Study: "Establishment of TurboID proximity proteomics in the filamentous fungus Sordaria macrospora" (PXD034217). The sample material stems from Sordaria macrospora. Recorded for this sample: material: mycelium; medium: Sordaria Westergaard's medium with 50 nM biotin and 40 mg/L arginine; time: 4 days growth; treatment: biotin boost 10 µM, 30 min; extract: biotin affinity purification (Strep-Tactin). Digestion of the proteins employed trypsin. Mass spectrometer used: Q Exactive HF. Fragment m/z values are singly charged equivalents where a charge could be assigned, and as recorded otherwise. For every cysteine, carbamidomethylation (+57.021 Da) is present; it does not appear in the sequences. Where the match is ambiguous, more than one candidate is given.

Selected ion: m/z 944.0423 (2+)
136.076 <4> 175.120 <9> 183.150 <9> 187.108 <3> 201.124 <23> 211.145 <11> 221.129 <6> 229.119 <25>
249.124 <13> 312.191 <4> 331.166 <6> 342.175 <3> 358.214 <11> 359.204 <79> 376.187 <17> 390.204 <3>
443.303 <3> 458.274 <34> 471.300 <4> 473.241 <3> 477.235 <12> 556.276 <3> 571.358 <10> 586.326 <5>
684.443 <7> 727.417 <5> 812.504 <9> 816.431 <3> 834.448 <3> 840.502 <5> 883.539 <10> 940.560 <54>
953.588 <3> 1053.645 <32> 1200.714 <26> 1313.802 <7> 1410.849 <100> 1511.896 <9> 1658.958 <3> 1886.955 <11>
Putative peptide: DIFTPLFLGAQLLVPSR [99%]
Precursor error: +1.8 ppm
Share of listed intensity explained: 92%
Neutral mass: 1886.070 Da
Identified fragments:
175.120	y(1)
183.150	PL-CO internal
201.124	a(2)
211.145	PL internal
221.129	FT-CO internal
229.119	b(2)
249.124	FT internal
312.191	TPL internal
342.175	y(3)-NH3
358.214	PLF internal
359.204	y(3)
376.187	b(3)
458.274	y(4)
471.300	PLFL internal
477.235	b(4)
556.276	b(5)-H2O
571.358	y(5)
684.443	y(6)
812.504	y(7)
816.431	b(7)-H2O
834.448	b(7)
883.539	y(8)
940.560	y(9)
1053.645	y(10)
1200.714	y(11)
1313.802	y(12)
1410.849	y(13)
1511.896	y(14)
1658.958	y(15)